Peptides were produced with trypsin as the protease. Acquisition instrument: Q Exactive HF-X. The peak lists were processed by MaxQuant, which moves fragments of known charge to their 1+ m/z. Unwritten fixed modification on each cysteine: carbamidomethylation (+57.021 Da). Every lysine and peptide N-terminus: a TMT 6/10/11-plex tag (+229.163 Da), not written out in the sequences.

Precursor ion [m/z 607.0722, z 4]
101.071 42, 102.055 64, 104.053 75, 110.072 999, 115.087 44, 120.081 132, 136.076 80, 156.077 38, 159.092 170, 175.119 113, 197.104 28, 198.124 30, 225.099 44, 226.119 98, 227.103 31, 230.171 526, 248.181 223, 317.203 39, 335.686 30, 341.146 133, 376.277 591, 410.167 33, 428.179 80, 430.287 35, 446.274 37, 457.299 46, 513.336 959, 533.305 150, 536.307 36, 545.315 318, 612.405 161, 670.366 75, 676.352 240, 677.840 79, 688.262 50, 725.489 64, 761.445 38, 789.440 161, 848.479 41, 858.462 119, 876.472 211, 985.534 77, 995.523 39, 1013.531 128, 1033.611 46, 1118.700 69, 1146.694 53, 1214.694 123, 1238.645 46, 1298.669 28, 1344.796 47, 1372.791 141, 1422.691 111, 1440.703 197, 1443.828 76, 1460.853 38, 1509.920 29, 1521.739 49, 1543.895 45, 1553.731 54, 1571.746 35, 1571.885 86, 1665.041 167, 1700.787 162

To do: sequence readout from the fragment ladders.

Precursor (4+) at m/z 607.0722: neutral mass 2424.260 Da.

y ions: C-terminus first, starting mass water plus a proton (19.018):
y1 376.277: +357.259 = K(+229.16)
y2 513.336: +137.059 = H
y3 612.405: +99.069 = V
y4 725.489: +113.084 = L/I
Delta mass, final y ion to intact peptide (MH+): 1699.78 = residues left unassigned

b series, N-terminal residue first, counted from a proton (1.007):
b1 317.203: +316.196 = S with the terminal +229.16
b2 430.287: +113.084 = L/I
b3 545.315: +115.028 = D
b4 676.352: +131.037 = M
b5 789.440: +113.088 = L/I
b6 876.472: +87.032 = S
b7 1013.531: +137.059 = H
b9 1238.645: +225.114 = a mass that would fit P + Q
b11 1440.703: +202.058 = a mass that would fit A + M, or D + S
b12 1571.746: +131.043 = M
b13 1700.787: +129.041 = E

The steps fix SLDMLSH<225.114><202.058>MELVHK, where a mass stands for residues that they leave open. L is written for L/I.

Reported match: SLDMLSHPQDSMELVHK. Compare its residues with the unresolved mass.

- PQ: calculated 225.111, observed 225.114
- DS: calculated 202.059, observed 202.058
Whole peptide: calculated 2424.255 Da, measured 2424.260.

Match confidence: 99%
Explained peaks:
immonium H: 110.072
y2: 513.336
y1: 376.277
whole tag: 230.171
b3: 545.315
b4: 676.352
b6: 876.472
b11: 1440.703
b13: 1700.787
y3: 612.405
b5: 789.440
int. PQD: 341.146
b7: 1013.531
b6-H2O: 858.462
b11-H2O: 1422.691
int. PQ: 226.119
int. PQDS: 428.179
a7: 985.534
immonium M: 104.053
y4: 725.489
immonium E: 102.055
b12-H2O: 1553.731
int. PQDSME: 688.262
b9: 1238.645
int. SH: 225.099
immonium Q: 101.071
a6: 848.479
b1: 317.203
b7-H2O: 995.523
a5: 761.445
b2: 430.287
b12: 1571.746
int. PQ-CO: 198.124
y9-NH3: 1298.669
int. SH-CO: 197.104